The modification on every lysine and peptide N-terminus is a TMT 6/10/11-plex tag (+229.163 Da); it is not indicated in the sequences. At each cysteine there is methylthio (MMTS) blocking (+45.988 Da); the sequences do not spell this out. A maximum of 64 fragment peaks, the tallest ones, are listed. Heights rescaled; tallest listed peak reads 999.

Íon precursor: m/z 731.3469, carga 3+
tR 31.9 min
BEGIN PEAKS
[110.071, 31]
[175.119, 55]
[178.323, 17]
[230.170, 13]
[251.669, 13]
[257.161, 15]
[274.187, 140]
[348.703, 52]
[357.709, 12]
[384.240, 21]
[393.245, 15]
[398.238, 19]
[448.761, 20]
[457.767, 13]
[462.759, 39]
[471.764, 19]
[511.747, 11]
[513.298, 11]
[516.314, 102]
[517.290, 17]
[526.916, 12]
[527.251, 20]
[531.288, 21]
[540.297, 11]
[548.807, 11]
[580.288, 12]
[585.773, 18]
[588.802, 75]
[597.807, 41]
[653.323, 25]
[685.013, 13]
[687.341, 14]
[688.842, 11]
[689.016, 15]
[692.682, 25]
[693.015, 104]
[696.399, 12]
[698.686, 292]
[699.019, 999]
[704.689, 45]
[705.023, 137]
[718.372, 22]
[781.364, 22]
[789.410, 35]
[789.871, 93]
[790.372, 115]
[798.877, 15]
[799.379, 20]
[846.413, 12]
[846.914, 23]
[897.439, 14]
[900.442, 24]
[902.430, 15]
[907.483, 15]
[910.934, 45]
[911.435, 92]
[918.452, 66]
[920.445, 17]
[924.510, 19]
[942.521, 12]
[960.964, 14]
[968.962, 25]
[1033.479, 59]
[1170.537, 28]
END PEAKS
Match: GRSPS[Phospho]VEHDEASDLEVR 75% or GRS[Phospho]PSVEHDEASDLEVR 25%
Same sequence; the site is what is uncertain.
From protein: Smoothelin-like protein 2 (Smtnl2, Q8CI12)
Residues: 127-143
Species: Mus musculus
Observed mass: 2191.019 Da
Interpreted peaks (best match): {"imm. H": 110.07, "y1": 175.12, "intact tag": 230.17, "y2-17": 257.16, "y2": 274.19, "b5-98^2": 348.70, "b6-98^2": 398.24, "b7-98^2": 462.76, "b7^2": 511.75, "b3-17": 513.30, "y4": 516.31, "b8-98^2": 531.29, "y10^2": 585.77, "b9-98^2": 588.80, "b10-98^2": 653.32, "b11-98^2": 688.84, "b5-98": 696.40, "p-98^3": 698.69, "y6": 718.37, "y7": 789.41, "b13-98^2": 789.87, "b13-98^2 M+1": 790.37, "b14-98^2": 846.41, "b14-98^2 M+1": 846.91, "y8-18": 900.44, "b15-98^2": 910.93, "b15-98^2 M+1": 911.44, "y8": 918.45, "b7-98": 924.51, "y9": 1033.48, "y10": 1170.54}

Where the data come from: Sample species: Mus musculus. Experimental condition: strain: C57BL/6J; material: quadriceps muscle; extract: TiO2 phosphopeptide enrichment (acetyl-lysine flow-through); sex: male; mixed groups: young, aged, aged + Corylin, pooled reference. Peptides were generated by digestion with trypsin. Tandem mass spectra were obtained on Orbitrap Fusion Lumos.